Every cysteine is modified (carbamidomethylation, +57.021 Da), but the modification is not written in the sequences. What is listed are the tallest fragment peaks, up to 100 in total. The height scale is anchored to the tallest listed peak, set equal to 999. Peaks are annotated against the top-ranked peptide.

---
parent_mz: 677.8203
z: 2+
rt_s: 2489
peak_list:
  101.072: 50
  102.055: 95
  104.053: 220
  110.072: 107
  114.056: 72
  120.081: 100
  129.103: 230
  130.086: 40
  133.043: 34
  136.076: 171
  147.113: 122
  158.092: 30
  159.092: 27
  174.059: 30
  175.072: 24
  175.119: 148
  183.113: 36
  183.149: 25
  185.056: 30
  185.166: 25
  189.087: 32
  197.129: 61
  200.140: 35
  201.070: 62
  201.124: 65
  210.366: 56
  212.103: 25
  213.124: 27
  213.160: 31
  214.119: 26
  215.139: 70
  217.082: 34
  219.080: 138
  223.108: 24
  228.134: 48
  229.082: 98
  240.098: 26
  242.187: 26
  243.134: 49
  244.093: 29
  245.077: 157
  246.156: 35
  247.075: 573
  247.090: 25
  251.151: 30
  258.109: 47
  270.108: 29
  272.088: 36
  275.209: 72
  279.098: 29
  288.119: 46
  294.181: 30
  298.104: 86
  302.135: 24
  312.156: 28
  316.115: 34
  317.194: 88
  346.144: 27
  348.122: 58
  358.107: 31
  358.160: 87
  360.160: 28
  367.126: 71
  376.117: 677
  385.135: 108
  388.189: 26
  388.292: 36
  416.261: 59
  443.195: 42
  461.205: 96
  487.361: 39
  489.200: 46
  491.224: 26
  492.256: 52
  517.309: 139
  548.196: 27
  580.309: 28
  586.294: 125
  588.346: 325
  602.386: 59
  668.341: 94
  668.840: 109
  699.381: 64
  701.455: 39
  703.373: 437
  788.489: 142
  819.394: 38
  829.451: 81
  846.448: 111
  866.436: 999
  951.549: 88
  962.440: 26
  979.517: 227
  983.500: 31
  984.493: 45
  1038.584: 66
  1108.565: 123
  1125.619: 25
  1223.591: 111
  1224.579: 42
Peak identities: 175.12 [y1 +R]; 246.16 [y2 +A]; 317.19 [y3 +A]; 416.26 [y4 +V]; 517.31 [y5 +T]; 588.35 [y6 +A]; 703.37 [y7 +D]; 866.44 [y8 +Y]; 979.52 [y9 +I]; 1108.57 [y10 +E]; 1223.59 [y11 +D]; 247.08 [b2 +MD]; 376.12 [b3 +E]; 489.20 [b4 +I]; 158.09 [y1-17]; 358.11 [b3-18]; 219.08 [a2]; 348.12 [a3]; 461.21 [a4]; 183.11 [int(TV-18)]; 201.12 [int(TV)]; 215.14 [int(EI-28)]; 217.08 [int(DE-28)]; 243.13 [int(EI)]; 245.08 [int(DE)]; 270.11 [int(DAT-18)]; 279.10 [int(YD)]; 288.12 [int(DAT)]; 358.16 [int(DEI)]; 102.06 [immonium E]; 104.05 [immonium M]; 136.08 [immonium Y]
Putative peptide: MDEIYDATVAAR
Match probability: 99%
Could also be: none
Modified residues: none; Chemical formula: C57H91N15O21S; Precursor mass error: +1.9 ppm; Explained intensity: 60%; Bonds covered: 11 of 11; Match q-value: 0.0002; From protein: Uncharacterized protein LOC116302910 (LOC116302910, A0A6P8INU6); Location: 8-19; Precursor neutral mass: 1353.626 Da; Order taken from the database: none

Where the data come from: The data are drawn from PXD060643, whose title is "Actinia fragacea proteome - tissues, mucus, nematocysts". Sample: Actinia fragacea. Sample details: extract: SDT buffer protein extract, trypsin digest. The peptides come from proteins digested with trypsin. Instrument = Q Exactive HF; fragmentation = HCD.